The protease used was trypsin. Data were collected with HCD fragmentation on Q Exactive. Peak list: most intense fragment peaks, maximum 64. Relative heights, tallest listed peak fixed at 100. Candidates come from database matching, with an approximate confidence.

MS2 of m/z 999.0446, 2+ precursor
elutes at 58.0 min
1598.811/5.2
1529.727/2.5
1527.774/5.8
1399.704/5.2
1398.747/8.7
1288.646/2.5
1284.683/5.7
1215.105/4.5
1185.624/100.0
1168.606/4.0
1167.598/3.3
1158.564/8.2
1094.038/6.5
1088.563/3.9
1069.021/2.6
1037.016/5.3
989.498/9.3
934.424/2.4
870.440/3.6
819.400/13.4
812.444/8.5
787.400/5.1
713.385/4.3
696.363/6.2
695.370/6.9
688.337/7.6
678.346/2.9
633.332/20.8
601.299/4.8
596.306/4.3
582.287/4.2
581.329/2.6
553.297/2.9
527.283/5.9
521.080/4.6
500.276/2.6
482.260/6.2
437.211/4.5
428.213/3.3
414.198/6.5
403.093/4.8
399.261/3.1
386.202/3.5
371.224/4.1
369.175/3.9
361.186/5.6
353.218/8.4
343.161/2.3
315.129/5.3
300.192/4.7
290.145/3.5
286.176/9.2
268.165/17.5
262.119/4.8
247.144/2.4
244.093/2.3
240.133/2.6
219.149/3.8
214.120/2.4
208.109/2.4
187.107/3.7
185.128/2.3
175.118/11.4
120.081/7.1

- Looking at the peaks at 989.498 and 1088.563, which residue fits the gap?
  With a residue mass of 99.068, valine (V) matches the gap of 99.065.

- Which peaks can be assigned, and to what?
  y11 1185.62; y5 633.33; b3-H2O 268.17; y7 819.40; y1 175.12; y9 989.50; b3 286.18; y13 1398.75; b8 812.44; int VPVG 353.22; imm. F 120.08; b7-H2O 695.37; int AENV 414.20; b7-NH3 696.36; y14 1527.77; y12 1284.68; int AEN 315.13; y15 1598.81; int SVI 300.19; y3 437.21; b7 713.39; int SVIA 371.22; y11-NH3 1168.61; y10 1088.56; int VF-CO 219.15; b2 187.11; y2 290.15; int IAEN 428.21; y11-H2O 1167.60; b4 399.26; int PVGLGE 553.30; b6-H2O 581.33; int NV 214.12; int VF 247.14; int IA 185.13; int ENV 343.16; int EN 244.09

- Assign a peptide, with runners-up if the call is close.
  VSVIAENVPVGLGEPVFDR
ID confidence: 0.99
Could also be: none

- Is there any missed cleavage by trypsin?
  Zero.

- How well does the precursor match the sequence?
  The theoretical m/z is 999.0387, which gives an error of +5.9 ppm.

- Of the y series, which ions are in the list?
  y1, y2, y3, y5, y7, y9, y10, y11, y12, y13, y14 and y15.

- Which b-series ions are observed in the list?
  b2, b3, b4, b7 and b8.